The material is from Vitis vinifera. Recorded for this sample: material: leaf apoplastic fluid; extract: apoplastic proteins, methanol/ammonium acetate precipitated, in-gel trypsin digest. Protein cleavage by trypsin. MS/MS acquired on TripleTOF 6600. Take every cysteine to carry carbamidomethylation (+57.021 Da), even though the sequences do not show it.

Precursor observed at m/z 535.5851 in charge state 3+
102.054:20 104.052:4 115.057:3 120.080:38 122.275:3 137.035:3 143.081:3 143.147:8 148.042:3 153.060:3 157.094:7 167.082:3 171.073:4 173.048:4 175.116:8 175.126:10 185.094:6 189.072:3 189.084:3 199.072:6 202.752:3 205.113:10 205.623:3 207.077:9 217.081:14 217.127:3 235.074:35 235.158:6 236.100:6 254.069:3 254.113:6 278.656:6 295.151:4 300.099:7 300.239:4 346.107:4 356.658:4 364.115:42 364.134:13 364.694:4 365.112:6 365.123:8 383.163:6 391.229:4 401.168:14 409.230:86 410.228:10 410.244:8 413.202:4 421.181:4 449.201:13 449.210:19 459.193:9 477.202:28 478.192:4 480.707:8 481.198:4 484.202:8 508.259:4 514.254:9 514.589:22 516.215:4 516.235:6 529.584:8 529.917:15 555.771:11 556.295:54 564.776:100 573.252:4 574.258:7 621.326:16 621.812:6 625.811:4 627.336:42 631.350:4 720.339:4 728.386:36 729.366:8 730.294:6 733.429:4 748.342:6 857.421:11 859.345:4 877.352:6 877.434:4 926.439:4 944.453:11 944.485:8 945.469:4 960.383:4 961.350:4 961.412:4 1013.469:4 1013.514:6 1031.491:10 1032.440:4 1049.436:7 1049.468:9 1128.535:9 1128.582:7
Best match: M(ox)SEIPSSETAFPHR (secure)
Mods: oxidation on M1 | Formula: C68H105N19O24S | Theoretical neutral mass: 1603.7301 Da | Backbone bonds with an ion: 12 of 13 | Order not shown by the fragments: P12-H13
Annotated peaks: 102.054 E immonium; 104.052 M immonium; 120.080 F immonium; 157.094 int PS-CO; 167.082 int PS-H2O; 171.073 b(2)-CH4SO; 175.116 y(1); 185.094 int PS; 189.084 int SE-CO; 199.072 int SE-H2O; 205.113 y(3) 2+; 207.077 a(2); 217.081 int SE; 235.074 b(2); 278.656 y(4) 2+; 295.151 y(2)-NH3; 346.107 b(3)-H2O; 364.115 b(3); 364.694 y(6) 2+; 365.112 b(3) 13C; 401.168 int PSSE; 409.230 y(3); 410.228 y(3) 13C; 413.202 b(4)-CH4SO; 449.201 int ETAF; 449.210 a(4); 459.193 b(4)-H2O; 477.202 b(4); 514.254 prec-CH4SO 3+; 516.235 y(9) 2+; 529.584 prec-H2O 3+; 529.917 prec-NH3 3+; 555.771 y(10)-H2O 2+; 556.295 y(4); 564.776 y(10) 2+; 573.252 int PSSETA; 574.258 b(5); 621.326 y(11) 2+; 627.336 y(5); 720.339 y(13)-H2O 2+; 728.386 y(6); 729.366 y(13) 2+; 730.294 b(7)-H2O; 857.421 y(7); 859.345 b(8)-H2O; 877.352 b(8); 926.439 y(8)-H2O; 944.453 y(8); 945.469 y(8) 13C; 960.383 b(9)-H2O; 1013.469 y(9)-H2O; 1031.491 y(9); 1049.436 b(10); 1128.535 y(10)